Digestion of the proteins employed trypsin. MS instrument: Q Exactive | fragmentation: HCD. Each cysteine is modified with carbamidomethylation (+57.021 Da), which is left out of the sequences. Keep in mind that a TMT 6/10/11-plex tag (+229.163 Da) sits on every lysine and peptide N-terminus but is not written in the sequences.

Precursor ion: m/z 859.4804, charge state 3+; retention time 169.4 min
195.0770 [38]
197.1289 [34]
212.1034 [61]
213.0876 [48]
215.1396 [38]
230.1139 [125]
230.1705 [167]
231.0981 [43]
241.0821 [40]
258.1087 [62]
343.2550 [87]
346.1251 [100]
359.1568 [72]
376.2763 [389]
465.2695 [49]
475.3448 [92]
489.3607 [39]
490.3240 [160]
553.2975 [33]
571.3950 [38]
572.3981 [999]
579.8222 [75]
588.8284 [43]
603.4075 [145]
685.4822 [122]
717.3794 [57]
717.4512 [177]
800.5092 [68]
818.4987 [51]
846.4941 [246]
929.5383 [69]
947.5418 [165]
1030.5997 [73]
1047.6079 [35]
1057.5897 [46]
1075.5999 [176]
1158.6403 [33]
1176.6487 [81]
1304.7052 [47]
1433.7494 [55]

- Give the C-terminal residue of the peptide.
  That is lysine (K).

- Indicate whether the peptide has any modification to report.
  No modifications to list.

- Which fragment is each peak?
  internal-PV at 197.1289, internal-TQ-H2O at 212.1034, internal-ET-H2O at 213.0876, internal-IT at 215.1396, internal-TQ at 230.1139, cleaved tag at 230.1705, internal-ET at 231.0981, internal-QE at 258.1087, b1 at 343.2550, internal-TED at 346.1251, internal-ETQ at 359.1568, y1 at 376.2763, y2 at 475.3448, b2 at 490.3240, y3 at 572.3981, b3 at 603.4075, y4 at 685.4822, b4 at 717.4512, y5 at 800.5092, a5 at 818.4987, b5 at 846.4941, b6 at 947.5418, y7 at 1030.5997, a7 at 1047.6079, b7-H2O at 1057.5897, b7 at 1075.5999, b8-H2O at 1158.6403, b8 at 1176.6487, b9 at 1304.7052, b10 at 1433.7494

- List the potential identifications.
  {"LFLNETQTQEITEDIPVK": "very high, 99%"}